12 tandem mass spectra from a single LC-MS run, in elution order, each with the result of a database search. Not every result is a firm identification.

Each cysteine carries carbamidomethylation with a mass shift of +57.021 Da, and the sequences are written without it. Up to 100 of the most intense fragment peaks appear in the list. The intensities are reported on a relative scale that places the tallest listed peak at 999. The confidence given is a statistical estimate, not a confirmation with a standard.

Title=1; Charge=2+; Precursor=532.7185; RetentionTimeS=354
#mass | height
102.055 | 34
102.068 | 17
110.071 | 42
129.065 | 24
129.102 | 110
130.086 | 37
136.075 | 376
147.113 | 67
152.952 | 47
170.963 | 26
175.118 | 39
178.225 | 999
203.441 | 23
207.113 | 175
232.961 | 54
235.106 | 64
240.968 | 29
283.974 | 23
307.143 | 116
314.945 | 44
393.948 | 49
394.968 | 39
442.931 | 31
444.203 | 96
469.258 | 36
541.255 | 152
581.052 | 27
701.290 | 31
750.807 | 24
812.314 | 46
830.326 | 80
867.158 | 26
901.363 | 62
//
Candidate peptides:
1) YAECPHCK (0.99)
Mods: only the fixed ones
Bond coverage: 7 of 7
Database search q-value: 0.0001
Fragment ions:
mz,ion
136.075,Imm-Y
207.113,a2+
541.255,y4+
307.143,y2+
129.102,y1-H2O+
444.203,y3+
830.326,y6+
147.113,y1+
235.106,b2+
901.363,y7+
812.314,y6-H2O+
110.071,Imm-H
130.086,y1-NH3+
102.055,Imm-E
701.290,y5+

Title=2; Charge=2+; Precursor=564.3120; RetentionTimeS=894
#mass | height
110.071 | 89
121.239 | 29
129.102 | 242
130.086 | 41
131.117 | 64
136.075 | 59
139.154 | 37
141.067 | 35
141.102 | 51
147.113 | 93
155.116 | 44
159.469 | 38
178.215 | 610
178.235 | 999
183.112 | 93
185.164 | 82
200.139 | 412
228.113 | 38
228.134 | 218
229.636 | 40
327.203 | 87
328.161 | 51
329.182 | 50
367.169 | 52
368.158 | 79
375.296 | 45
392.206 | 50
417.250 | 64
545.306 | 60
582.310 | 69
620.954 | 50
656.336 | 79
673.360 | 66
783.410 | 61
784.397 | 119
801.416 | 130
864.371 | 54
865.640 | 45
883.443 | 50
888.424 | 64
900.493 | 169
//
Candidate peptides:
1) NLVQQQAQAK (0.99)
Mods: none
Bond coverage: 6 of 9
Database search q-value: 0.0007
Fragment ions:
mz,ion
200.139,a2+
129.102,y1-H2O+
228.134,b2+
900.493,y8+
801.416,y7+
784.397,y7-NH3+
147.113,y1+
327.203,b3+
656.336,y6-NH3+
673.360,y6+
417.250,y4+
545.306,y5+
328.161,internal QQA
329.182,y3-NH3+
130.086,y1-NH3+

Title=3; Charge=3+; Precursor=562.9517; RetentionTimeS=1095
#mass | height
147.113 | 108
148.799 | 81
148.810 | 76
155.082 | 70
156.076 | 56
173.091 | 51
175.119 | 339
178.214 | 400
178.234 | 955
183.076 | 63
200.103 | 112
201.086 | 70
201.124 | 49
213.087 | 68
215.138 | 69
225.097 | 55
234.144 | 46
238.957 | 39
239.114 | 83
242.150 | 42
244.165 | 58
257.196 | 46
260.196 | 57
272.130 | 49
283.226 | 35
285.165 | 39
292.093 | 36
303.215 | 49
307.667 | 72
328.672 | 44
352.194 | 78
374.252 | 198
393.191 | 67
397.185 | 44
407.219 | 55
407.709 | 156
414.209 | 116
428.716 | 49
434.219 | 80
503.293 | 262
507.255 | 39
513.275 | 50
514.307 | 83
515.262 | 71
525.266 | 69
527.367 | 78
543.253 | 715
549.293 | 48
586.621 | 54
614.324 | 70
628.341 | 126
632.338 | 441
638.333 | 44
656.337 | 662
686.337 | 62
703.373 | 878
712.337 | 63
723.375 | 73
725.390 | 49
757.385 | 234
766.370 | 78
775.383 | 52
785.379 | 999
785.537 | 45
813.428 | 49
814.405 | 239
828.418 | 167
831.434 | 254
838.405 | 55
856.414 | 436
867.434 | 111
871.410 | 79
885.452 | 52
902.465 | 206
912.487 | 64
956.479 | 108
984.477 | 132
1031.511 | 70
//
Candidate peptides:
1) RQEELEAQAEEAKR (0.99)
Mods: none
Bond coverage: 12 of 13
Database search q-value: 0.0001
Fragment ions:
mz,ion
785.379,b6+
703.373,y6+
543.253,b4+
656.337,b5+
632.338,y5+
856.414,b7+
175.119,y1+
503.293,y4+
831.434,y7+
814.405,y7-NH3+
757.385,a6+
902.465,y8+
374.252,y3+
828.418,a7+
407.709,y7-NH3++
984.477,b8+
628.341,a5+
414.209,b3+
200.103,internal AQ
956.479,a8+
352.194,y6++
307.667,y5-H2O++
515.262,a4+
614.324,y5-H2O+
201.086,internal EA
1031.511,y9+
393.191,b6++
183.076,internal EA-H2O
838.405,b7-H2O+
407.219,y7-H2O++
885.452,y8-NH3+
173.091,internal EA-CO
813.428,y7-H2O+
428.716,b7++
272.130,b4++
303.215,y2+
638.333,b5-H2O+
328.672,b5++
397.185,b3-NH3+
507.255,y9-H2O++
285.165,b2+

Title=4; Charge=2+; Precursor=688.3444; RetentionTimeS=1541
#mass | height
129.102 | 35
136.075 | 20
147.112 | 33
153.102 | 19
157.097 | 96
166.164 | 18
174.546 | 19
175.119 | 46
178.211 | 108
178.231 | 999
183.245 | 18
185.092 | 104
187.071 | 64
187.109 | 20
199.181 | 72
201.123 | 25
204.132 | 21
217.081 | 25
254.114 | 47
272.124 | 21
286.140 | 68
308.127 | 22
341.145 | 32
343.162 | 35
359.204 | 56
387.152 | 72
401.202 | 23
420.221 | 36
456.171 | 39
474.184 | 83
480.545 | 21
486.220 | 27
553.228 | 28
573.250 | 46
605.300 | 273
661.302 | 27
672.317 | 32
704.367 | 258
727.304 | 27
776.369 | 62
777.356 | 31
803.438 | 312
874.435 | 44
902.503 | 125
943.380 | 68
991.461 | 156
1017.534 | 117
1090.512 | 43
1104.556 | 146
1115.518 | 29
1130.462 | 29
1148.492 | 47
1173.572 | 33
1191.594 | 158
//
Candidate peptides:
1) SPSSDVVVGQSTGR (0.99)
Mods: none
Bond coverage: 9 of 13
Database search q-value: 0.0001
Fragment ions:
mz,ion
803.438,y8+
605.300,y6+
704.367,y7+
1191.594,y12+
1104.556,y11+
902.503,y9+
1017.534,y10+
185.092,b2+
157.097,a2+
474.184,b5+
387.152,internal PSSD
254.114,b3-H2O+
175.119,y1+
573.250,b6+
456.171,b5-H2O+
420.221,y4+
341.145,b4-H2O+
672.317,b7+
486.220,internal PSSDV
401.202,internal SDVV
272.124,b3+

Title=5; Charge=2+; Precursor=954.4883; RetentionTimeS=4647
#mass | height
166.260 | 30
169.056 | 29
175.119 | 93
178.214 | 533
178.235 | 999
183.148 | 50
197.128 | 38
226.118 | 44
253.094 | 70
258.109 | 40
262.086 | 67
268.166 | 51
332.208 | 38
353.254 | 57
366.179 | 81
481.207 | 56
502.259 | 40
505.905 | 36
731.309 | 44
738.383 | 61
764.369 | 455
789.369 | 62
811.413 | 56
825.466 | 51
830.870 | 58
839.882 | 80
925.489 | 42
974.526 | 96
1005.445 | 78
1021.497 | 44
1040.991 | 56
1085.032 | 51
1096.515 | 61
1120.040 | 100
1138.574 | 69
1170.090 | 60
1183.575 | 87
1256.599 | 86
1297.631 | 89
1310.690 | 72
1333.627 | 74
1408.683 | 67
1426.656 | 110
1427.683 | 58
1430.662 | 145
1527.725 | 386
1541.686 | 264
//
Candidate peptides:
1) LGPLPPSQLTDQEVEER (0.90)
Mods: none
Bond coverage: 7 of 16
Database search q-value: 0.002
Fragment ions:
mz,ion
764.369,y13++
1527.725,y13+
1430.662,y12+
175.119,y1+
1005.445,y8+
1333.627,y11+
789.369,y6+
268.166,b3+

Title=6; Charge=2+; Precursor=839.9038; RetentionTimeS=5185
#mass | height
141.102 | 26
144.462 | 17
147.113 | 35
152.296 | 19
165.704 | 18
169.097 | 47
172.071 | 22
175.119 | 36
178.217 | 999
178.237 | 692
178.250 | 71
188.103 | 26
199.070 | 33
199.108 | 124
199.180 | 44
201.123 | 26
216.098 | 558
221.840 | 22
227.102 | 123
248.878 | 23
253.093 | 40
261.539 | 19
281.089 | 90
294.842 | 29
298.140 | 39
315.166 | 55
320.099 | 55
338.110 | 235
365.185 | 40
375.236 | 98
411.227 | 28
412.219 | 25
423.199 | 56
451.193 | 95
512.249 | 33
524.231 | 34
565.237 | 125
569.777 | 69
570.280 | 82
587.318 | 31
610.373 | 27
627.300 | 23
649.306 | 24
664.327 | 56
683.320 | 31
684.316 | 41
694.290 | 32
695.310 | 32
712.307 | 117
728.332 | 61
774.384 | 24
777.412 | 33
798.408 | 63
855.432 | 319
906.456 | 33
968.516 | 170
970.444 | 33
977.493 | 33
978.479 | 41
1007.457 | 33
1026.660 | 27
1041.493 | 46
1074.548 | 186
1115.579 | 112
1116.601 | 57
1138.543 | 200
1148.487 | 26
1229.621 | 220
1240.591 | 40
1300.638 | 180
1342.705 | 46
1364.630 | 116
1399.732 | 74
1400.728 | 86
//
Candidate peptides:
1) TNVPEPAELSEFM[Oxidation]AK (0.99)
Mods: oxidation on M13
Bond coverage: 10 of 14
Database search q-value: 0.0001
Fragment ions:
mz,ion
216.098,b2+
1138.543,y10+
1074.548,y10-CH4SO+
1300.638,y12-CH4SO+
1364.630,y12+
570.280,y10++ isotope
569.777,y10++
728.332,y6+
664.327,y6-CH4SO+
315.166,b3+
1041.493,y9+
365.185,y3+
298.140,b3-NH3+
147.113,y1+
524.231,b5-NH3+
512.249,y4+
777.412,y7-CH4SO+
199.070,b2-NH3+
970.444,y8+
906.456,y8-CH4SO+
977.493,y9-CH4SO+
411.227,internal PAEL
188.103,a2+
201.123,y2-NH3+
412.219,b4+
627.300,internal PAELSE

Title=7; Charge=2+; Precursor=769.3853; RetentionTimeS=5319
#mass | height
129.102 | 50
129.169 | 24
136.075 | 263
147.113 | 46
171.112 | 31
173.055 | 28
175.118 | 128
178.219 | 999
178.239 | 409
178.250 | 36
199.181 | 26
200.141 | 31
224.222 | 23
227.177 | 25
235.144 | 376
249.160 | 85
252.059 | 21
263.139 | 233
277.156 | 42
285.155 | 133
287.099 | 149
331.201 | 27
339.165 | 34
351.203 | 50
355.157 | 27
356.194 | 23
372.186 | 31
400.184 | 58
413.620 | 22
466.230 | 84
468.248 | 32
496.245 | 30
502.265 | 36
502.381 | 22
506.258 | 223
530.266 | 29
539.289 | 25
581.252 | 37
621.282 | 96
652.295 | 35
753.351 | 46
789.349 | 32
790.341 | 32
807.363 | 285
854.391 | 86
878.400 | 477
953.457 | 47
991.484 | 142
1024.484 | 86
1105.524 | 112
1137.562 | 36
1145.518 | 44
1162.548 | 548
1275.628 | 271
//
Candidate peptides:
1) VYIGNLAWDTTER (0.99)
Mods: none
Bond coverage: 9 of 12
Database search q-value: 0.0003
Fragment ions:
mz,ion
1162.548,y10+
878.400,y7+
235.144,a2+
807.363,y6+
1275.628,y11+
136.075,Imm-Y
263.139,b2+
506.258,y4+
991.484,y8+
285.155,internal IGN
175.118,y1+
1105.524,y9+
621.282,y5+
249.160,internal YI-CO
1145.518,y10-NH3+
277.156,internal YI
789.349,y6-H2O+
790.341,y6-NH3+
171.112,internal IG
496.245,y8++
530.266,b5-NH3+
356.194,internal GNLA

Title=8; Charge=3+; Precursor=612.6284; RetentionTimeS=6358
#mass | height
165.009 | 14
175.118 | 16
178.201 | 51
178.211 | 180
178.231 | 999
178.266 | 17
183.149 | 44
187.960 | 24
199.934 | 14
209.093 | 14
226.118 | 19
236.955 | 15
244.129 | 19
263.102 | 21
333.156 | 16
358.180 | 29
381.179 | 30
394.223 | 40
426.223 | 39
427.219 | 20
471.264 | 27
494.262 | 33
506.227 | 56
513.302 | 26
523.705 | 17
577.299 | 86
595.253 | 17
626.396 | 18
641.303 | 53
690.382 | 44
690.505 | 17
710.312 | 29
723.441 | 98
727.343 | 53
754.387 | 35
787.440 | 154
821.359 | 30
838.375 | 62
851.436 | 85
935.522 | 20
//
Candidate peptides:
1) DKFDFGQFPIM[Oxidation]LM[Oxidation]SK (0.99)
Mods: oxidation on M11 and oxidation on M13
Bond coverage: 9 of 14
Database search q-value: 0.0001
Fragment ions:
mz,ion
787.440,y7-CH4SO+
577.299,y5-CH4SO+
851.436,y7+
838.375,b7+
506.227,b4+
641.303,y5+
690.382,y6-CH4SO+
394.223,y7-CH4SO++
426.223,y7++
754.387,y6+
494.262,y4+
821.359,b7-NH3+
381.179,y3+
710.312,b6+
226.118,b2-H2O+
244.129,b2+

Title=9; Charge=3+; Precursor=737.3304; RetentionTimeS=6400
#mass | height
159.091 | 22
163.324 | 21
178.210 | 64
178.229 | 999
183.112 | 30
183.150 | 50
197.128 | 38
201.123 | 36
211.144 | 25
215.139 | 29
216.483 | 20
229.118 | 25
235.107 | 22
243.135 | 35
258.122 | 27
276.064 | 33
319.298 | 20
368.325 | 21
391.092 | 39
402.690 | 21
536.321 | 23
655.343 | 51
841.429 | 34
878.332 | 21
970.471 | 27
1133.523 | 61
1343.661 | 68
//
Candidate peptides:
1) LDDCDFTPIYEWHLEEK (0.90)
Mods: only the fixed ones
Bond coverage: 6 of 16
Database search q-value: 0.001
Fragment ions:
mz,ion
1343.661,y10+
1133.523,y8+
655.343,y5+
201.123,a2+
841.429,y6+
970.471,y7+
229.118,b2+
159.091,Imm-W

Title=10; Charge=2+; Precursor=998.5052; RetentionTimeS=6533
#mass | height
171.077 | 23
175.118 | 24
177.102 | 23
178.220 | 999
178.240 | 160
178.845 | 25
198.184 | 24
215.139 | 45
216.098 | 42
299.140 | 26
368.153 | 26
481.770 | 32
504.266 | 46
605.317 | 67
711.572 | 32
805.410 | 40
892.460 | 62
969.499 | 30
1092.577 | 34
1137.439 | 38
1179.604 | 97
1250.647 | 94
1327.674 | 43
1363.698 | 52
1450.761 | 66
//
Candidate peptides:
1) GASTSAASLASSLSSLTIEDK (0.90)
Mods: none
Bond coverage: 8 of 20
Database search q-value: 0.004
Fragment ions:
mz,ion
1179.604,y11+
1250.647,y12+
605.317,y5+
1450.761,y14+
892.460,y8+
504.266,y4+
216.098,b3+
1092.577,y10+

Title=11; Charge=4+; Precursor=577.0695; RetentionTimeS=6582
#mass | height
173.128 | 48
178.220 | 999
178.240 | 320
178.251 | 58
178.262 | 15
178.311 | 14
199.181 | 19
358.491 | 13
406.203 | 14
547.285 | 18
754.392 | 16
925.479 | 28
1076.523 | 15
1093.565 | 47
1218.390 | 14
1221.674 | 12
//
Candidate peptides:
1) SIQPFLDAVIKPEILNHQDK (0.60)
Fragment ions:
mz,ion
173.128,a2+
1093.565,y9+
547.285,y9++
754.392,y6+
1076.523,y9-NH3+
1221.674,y10+

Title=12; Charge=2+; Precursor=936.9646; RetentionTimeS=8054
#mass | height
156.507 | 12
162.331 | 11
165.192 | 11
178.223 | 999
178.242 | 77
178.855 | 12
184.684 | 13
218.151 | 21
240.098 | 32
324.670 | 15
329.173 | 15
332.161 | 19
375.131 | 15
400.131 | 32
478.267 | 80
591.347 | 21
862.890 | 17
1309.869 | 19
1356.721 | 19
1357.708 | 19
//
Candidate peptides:
1) EQCVDVFQYILPYAK (0.90)
Mods: only the fixed ones
Bond coverage: 4 of 14
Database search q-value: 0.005
Fragment ions:
mz,ion
478.267,y4+
400.131,b3-H2O+
240.098,b2-H2O+
591.347,y5+
218.151,y2+
1356.721,y11+

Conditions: The sample originates from Arabidopsis thaliana. Sample conditions: strain: Col-0; method: IP-MS, 140 min gradient, Orbitrap. Proteolysis was carried out with trypsin. Fragmentation method: HCD.